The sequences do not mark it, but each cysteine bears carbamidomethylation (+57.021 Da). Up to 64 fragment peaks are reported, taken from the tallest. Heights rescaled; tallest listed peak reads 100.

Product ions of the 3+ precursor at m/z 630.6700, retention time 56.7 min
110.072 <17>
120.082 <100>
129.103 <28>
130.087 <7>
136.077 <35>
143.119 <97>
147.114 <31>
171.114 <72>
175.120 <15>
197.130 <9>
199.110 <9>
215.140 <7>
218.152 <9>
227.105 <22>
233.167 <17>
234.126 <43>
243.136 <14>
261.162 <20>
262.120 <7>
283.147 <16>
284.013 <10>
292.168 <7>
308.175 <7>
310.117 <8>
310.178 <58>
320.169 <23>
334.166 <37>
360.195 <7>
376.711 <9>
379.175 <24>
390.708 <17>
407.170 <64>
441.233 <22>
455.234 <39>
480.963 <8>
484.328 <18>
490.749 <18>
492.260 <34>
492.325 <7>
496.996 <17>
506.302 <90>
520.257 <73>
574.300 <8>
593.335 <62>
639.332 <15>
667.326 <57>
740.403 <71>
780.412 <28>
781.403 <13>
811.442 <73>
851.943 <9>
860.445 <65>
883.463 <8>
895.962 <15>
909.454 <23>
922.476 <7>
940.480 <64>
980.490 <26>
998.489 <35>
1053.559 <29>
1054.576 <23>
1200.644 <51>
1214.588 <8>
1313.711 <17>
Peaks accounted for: [(120.082, "imm F"), (143.119, "a2"), (506.302, "y4"), (520.257, "PDGHI internal"), (811.442, "y7"), (171.114, "b2"), (740.403, "y6"), (860.445, "y15²⁺"), (407.170, "PDGH internal"), (940.480, "y8"), (593.335, "y5"), (310.178, "y2"), (667.326, "PDGHIF internal"), (1200.644, "y10"), (136.077, "imm Y"), (147.114, "y1"), (1053.559, "y9"), (129.103, "y1-H2O"), (261.162, "IF internal"), (233.167, "IF-CO internal"), (110.072, "imm H"), (1313.711, "y11"), (895.962, "y16²⁺"), (243.136, "LE internal"), (851.943, "y15-NH3²⁺"), (197.130, "PV internal"), (310.117, "DGH internal"), (922.476, "y8-H2O"), (215.140, "LE-CO internal"), (130.087, "y1-NH3"), (360.195, "PVY internal"), (308.175, "GHI internal"), (292.168, "y2-H2O")]
Interpretation: VAPDGHIFLEAFSPVYK
Probability correct: 99%
Other candidates: none in contention
Theoretical neutral mass: 1888.9723 Da
Observed mass: 1888.988 Da
Order not shown by the fragments: P3-H6, P14-V15

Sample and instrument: Sample organism: Homo sapiens. Fragmentation was done with HCD.